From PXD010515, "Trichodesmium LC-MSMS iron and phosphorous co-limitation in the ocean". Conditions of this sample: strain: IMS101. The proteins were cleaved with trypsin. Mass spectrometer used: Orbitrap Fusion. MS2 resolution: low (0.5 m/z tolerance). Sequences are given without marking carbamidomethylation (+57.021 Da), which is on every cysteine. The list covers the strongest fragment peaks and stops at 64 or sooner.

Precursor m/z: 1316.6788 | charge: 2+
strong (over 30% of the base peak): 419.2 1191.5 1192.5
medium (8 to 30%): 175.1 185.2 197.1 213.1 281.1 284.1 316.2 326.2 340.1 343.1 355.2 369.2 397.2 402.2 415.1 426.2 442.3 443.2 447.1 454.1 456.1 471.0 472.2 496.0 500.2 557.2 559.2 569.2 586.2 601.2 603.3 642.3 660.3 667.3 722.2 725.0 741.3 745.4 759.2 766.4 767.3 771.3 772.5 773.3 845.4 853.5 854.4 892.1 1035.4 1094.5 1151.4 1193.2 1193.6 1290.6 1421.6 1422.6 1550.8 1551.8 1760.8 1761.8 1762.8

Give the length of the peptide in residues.
Residues: 25.

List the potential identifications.
LVLAMGGETPIEMVPGAAEYAIPFR (prob. 0.99)

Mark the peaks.
y11: 1191.5
y11 M+1: 1192.5
y3: 419.2
y6: 766.4
y16: 1760.8
b2: 213.1
y16 M+1: 1761.8
b4: 397.2
y14: 1550.8
y3-NH3: 402.2
y12: 1290.6
a2: 185.2
y14 M+1: 1551.8
y5: 603.3
y6 M+1: 767.3
y10: 1094.5
y13 M+1: 1422.6
y1: 175.1
y13: 1421.6
b3: 326.2
b8: 771.3
a4: 369.2
y5-NH3: 586.2
b7: 642.3

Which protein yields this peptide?
demethylphylloquinone reductase (Tery_3661, Q10YF1), residues 108 to 132.

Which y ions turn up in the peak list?
y1, y3, y5, y6, y10, y11, y12, y13, y14 and y16.

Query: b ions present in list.
b2, b3, b4, b7 and b8.

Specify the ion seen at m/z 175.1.
m/z 175.1: y1, the last residue (R), charge 1+.